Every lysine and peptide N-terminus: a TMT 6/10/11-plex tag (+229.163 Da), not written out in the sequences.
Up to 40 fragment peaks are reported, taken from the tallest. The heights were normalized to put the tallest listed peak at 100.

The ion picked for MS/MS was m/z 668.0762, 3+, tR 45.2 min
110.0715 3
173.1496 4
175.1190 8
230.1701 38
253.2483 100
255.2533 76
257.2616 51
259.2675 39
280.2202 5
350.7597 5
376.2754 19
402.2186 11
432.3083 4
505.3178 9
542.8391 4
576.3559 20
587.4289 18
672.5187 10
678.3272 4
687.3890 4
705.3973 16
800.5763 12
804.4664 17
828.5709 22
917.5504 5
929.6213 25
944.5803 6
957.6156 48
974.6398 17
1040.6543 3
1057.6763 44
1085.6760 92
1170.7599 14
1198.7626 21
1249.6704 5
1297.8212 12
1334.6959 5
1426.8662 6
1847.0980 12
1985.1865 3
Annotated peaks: 376.28 y1 +K, 505.32 y2 +E, 576.36 y3 +A, 705.40 y4 +E, 804.47 y5 +V, 917.55 y6 +I, 587.43 b1 +K, 350.76 b2++ +L, 828.57 b3 +Q, 957.62 b4 +E, 1085.68 b5 +Q, 1198.76 b6 +I, 1297.82 b7 +V, 1426.87 b8 +E, 687.39 y4-H2O, 672.52 a2, 800.58 a3, 929.62 a4, 1057.68 a5, 1170.76 a6, 230.17 intact tag
Possible identities:
1. KLQEQIVEAEK | confident
Modifications: only the fixed ones | Chemical formula: C81[13C]12H159N18[15N]3O26 | Precursor error: -0.6 ppm | Intensity explained: 56% | Cleavages seen: 10 of 10 | Observed mass: 2001.207 Da | Residues whose order the peaks leave open: none

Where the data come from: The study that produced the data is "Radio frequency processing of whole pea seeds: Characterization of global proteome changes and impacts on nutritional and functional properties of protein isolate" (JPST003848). The analysed material came from Lathyrus oleraceus subsp. oleraceus. The sample: material: seed protein isolate. The digest was prepared with trypsin. The spectra were recorded on Q Exactive.